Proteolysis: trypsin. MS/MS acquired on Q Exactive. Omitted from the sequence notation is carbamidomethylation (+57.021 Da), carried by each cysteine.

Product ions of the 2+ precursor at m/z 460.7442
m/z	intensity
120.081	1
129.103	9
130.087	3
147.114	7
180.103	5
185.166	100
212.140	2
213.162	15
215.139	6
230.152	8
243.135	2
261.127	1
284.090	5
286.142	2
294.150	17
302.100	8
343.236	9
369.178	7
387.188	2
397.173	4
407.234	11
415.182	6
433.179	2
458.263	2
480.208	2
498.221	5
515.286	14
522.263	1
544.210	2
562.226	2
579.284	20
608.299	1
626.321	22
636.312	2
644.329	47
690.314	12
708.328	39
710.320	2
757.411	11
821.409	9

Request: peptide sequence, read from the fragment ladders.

The precursor is at m/z 460.7442, its charge is 2+, and its neutral mass is 919.474 Da.

y series | from C-terminus | start H2O + H+ (19.018):
y1 147.114: +128.096 = K
y2 294.150: +147.036 = M(+15.99)
y3 407.234: +113.084 = L/I
y4 522.263: +115.029 = D
y5 579.284: +57.021 = G
y6 708.328: +129.044 = E
y7 821.409: +113.081 = L/I
Difference between MH+ and the last y ion: 99.07 = V

Assigned peptide VIEGDLM[+15.9949]K, theoretical mass 919.468 Da. The mass differences alone cannot distinguish L from I.

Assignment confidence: firm
Interpreted peaks:
  147.114 y1+
  294.150 y2+
  407.234 y3+
  522.263 y4+
  579.284 y5+
  708.328 y6+
  821.409 y7+
  213.162 b2+
  129.103 y1-H2O+
  130.087 y1-NH3+
  230.152 y2-CH4SO+
  343.236 y3-CH4SO+
  458.263 y4-CH4SO+
  515.286 y5-CH4SO+
  644.329 y6-CH4SO+
  690.314 y6-H2O+
  757.411 y7-CH4SO+
  185.166 a2+
  215.139 internal IE-CO
  243.135 internal IE
  261.127 internal LM[+15.9949]
  284.090 internal EGD-H2O
  286.142 internal GDL
  302.100 internal EGD
  415.182 internal IEGD
  433.179 internal GDLM[+15.9949]